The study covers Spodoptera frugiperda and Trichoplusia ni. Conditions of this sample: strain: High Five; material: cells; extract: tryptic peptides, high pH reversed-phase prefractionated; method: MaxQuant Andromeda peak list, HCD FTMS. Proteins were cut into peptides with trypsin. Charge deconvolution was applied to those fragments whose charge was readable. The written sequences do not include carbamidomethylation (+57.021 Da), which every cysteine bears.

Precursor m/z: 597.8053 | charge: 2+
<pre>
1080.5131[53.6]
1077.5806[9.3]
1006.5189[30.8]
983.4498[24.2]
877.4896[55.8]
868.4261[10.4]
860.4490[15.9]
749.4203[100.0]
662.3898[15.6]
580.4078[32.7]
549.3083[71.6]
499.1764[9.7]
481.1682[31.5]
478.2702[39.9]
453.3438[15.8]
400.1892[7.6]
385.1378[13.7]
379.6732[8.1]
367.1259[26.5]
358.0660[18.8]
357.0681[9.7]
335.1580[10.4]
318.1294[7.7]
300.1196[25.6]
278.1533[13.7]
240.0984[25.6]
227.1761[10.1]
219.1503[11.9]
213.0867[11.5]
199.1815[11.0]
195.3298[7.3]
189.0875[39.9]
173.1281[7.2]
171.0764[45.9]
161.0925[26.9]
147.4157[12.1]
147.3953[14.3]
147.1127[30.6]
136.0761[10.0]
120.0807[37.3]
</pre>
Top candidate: STEQSIASLMK
Conf.: secure, 99%
Modified residues: none; Formula: C49H87N13O19S; Calculated mass: 1193.5962 Da; Precursor error: -0.1 ppm; Matched intensity: 54%; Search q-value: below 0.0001; From protein: MOG interacting and ectopic P-granules protein 1 (LOC113495618, A0A7E5VPI2); Location: 619-629; Observed mass: 1193.596 Da
Fragment matches: 147.1127 -> y1 | 161.0925 -> a2 | 171.0764 -> b2-H2O | 189.0875 -> b2 | 278.1533 -> y2 | 300.1196 -> b3-H2O | 318.1294 -> b3 | 478.2702 -> y4 | 549.3083 -> y5 | 662.3898 -> y6 | 749.4203 -> y7 | 860.4490 -> y8-NH3 | 877.4896 -> y8 | 1006.5189 -> y9